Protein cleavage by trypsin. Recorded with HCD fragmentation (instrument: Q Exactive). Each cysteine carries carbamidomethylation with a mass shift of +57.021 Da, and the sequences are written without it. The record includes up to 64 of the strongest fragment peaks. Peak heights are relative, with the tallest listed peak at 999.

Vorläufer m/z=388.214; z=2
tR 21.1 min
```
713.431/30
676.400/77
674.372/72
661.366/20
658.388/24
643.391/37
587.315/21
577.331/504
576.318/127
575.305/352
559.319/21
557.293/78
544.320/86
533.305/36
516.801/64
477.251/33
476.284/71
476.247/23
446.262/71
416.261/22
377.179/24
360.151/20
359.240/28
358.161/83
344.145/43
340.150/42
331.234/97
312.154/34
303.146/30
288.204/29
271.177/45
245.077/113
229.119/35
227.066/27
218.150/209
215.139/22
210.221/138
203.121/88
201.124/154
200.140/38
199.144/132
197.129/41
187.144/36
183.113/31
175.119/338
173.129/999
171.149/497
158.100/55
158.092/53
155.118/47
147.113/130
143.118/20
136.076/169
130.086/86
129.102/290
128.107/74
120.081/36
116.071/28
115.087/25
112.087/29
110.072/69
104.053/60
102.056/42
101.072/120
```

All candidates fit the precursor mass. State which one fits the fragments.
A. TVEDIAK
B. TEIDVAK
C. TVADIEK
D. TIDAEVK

Result: A, TVEDIAK. Counting the matched b and y ions gives 7 for A, 3 for B, 4 for C and 4 for D.

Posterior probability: 99%
Marked peaks: 102.056 [Imm-E], 129.102 [y1-H2O], 130.086 [y1-NH3], 147.113 [y1], 173.129 [a2], 183.113 [b2-H2O], 200.140 [y2-H2O], 201.124 [b2], 218.150 [y2], 312.154 [b3-H2O], 331.234 [y3], 340.150 [int(EDI-H2O)], 344.145 [int(VED)], 358.161 [int(EDI)], 446.262 [y4], 557.293 [y5-H2O], 575.305 [y5], 674.372 [y6]